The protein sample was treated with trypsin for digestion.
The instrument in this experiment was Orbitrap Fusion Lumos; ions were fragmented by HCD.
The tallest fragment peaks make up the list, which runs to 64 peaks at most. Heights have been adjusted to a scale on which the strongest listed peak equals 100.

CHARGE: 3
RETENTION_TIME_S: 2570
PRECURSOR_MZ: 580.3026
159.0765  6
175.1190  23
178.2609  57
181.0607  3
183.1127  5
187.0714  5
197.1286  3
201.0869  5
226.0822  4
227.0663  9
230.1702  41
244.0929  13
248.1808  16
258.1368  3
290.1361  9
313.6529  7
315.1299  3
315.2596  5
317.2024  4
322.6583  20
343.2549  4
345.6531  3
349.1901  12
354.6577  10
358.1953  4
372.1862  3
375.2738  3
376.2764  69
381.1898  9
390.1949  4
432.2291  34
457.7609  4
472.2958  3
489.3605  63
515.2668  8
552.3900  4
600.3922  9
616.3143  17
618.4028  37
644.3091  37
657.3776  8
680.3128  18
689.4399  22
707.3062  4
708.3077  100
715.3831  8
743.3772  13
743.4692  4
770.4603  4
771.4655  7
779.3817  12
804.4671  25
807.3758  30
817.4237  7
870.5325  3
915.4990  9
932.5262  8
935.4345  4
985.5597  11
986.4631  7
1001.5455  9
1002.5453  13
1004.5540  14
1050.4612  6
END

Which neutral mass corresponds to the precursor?
Multiplying (m/z − 1.00728) by 3 gives a neutral mass of 1737.886 Da.

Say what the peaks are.
159.0765: DA-CO internal, 187.0714: DA internal, 201.0869: AE internal, 230.1702: whole tag, 244.0929: QD internal, 315.1299: QDA internal, 317.2024: b1, 376.2764: y1, 432.2291: b2, 457.7609: y6-H2O++, 489.3605: y2, 515.2668: b3-CH4SO, 600.3922: y3-H2O, 618.4028: y3, 644.3091: b4-CH4SO, 680.3128: a4, 689.4399: y4, 708.3077: b4, 743.3772: b5-CH4SO, 779.3817: a5, 804.4671: y5, 807.3758: b5, 915.4990: y6-NH3, 932.5262: y6, 935.4345: b6, 986.4631: b7-CH4SO, 1050.4612: b7

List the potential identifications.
{"[TMT6plex]-SDM[Oxidation]EVQDAELK[TMT6plex]": 0.99}

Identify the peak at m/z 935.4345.
m/z 935.4345 is due to b6, that is, the first 6 residues (SDMEVQ), charge 1+.